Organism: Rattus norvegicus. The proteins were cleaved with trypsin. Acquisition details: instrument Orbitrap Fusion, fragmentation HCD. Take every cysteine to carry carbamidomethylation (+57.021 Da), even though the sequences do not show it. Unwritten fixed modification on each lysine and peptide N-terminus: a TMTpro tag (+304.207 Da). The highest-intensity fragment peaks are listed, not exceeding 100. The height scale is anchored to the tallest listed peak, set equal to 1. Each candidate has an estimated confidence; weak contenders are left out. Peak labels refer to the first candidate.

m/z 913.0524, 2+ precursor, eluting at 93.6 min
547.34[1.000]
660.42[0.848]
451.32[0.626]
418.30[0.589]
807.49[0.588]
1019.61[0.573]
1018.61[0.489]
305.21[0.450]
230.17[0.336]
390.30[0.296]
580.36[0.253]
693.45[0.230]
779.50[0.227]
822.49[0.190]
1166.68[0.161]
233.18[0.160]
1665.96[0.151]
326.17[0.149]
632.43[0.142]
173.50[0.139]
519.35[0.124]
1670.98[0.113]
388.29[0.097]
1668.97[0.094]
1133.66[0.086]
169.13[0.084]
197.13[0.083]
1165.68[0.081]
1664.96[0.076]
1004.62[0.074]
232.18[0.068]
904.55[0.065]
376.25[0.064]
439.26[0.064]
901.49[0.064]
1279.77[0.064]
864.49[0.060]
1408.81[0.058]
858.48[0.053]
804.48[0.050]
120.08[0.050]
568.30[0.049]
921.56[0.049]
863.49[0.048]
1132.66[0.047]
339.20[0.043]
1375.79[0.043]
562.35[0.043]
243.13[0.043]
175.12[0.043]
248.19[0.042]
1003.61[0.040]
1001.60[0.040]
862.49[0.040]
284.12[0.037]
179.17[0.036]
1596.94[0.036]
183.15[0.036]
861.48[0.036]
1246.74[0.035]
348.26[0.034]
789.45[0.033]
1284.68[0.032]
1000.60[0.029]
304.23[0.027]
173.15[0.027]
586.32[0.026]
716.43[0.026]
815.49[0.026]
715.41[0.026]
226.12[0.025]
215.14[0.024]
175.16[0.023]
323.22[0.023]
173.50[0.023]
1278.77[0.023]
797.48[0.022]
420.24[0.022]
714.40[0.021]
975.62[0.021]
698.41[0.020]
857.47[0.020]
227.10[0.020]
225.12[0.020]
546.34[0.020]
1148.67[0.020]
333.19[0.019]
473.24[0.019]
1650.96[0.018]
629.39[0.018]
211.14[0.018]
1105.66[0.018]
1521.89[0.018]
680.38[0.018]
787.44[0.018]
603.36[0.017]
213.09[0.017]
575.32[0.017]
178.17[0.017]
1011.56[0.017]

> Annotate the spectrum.
451.32 → y1
580.36 → y2
693.45 → y3
822.49 → y4
921.56 → y5
1018.61 → y6
1165.68 → y7
1278.77 → y8
418.30 → b1
547.34 → b2
660.42 → b3
807.49 → b4
904.55 → b5
1003.61 → b6
1132.66 → b7
562.35 → y2-H2O
804.48 → y4-H2O
1000.60 → y6-H2O
390.30 → a1
519.35 → a2
632.43 → a3
779.50 → a4
975.62 → a6
169.13 → internal PV-CO
197.13 → internal PV
215.14 → internal EL-CO
225.12 → internal EL-H2O
243.13 → internal EL
326.17 → internal PVE
439.26 → internal PVEL
473.24 → internal FPVE
568.30 → internal PVELE
120.08 → imm F
305.21 → whole tag
1019.61 → y6 isotope

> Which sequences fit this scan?
LELFPVELEK - almost certain

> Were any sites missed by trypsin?
Zero.

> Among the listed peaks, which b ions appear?
b1, b2, b3, b4, b5, b6 and b7.